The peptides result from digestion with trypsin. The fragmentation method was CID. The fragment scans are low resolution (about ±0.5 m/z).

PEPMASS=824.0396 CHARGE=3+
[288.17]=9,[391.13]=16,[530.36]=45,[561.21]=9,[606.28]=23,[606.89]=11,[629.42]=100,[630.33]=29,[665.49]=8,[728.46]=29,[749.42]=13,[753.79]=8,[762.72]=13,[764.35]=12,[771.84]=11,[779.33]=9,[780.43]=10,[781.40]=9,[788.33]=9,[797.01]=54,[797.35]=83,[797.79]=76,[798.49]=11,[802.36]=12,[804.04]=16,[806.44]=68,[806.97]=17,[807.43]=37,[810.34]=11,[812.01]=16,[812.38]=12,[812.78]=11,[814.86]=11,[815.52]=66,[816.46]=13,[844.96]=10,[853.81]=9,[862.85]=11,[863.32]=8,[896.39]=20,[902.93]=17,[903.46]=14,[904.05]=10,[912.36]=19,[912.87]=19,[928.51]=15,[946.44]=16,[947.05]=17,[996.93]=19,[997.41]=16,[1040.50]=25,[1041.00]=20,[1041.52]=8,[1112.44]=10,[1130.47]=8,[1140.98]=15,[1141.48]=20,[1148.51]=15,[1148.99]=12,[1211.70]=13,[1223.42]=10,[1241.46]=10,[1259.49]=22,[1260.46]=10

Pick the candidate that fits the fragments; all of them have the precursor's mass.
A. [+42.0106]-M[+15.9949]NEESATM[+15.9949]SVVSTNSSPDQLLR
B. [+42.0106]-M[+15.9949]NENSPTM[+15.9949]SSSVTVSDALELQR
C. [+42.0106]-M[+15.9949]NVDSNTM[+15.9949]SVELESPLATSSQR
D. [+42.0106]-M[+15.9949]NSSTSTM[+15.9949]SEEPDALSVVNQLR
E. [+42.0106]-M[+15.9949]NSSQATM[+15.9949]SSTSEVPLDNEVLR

D
In terms of matched b and y ions, the counts are 3 for A, 1 for B, 3 for C, 17 for D and 7 for E.

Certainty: 99%
Ions assigned: 288.17 y2+, 391.13 b3+, 530.36 y4+, 561.21 b5-H2O+, 606.28 y11++, 629.42 y5+, 728.46 y6+, 771.84 b14++, 815.52 y7+, 816.46 y7+ 13C, 862.85 b16-H2O++, 896.39 b8-H2O+, 902.93 y16++, 912.36 b17-H2O++, 928.51 y8+, 946.44 y17++, 996.93 y18++, 1040.50 y19++, 1112.44 b10-H2O+, 1130.47 b10+, 1140.98 y21++, 1148.51 b21++, 1211.70 y11+, 1241.46 b11-H2O+, 1259.49 b11+, 1260.46 b11+ 13C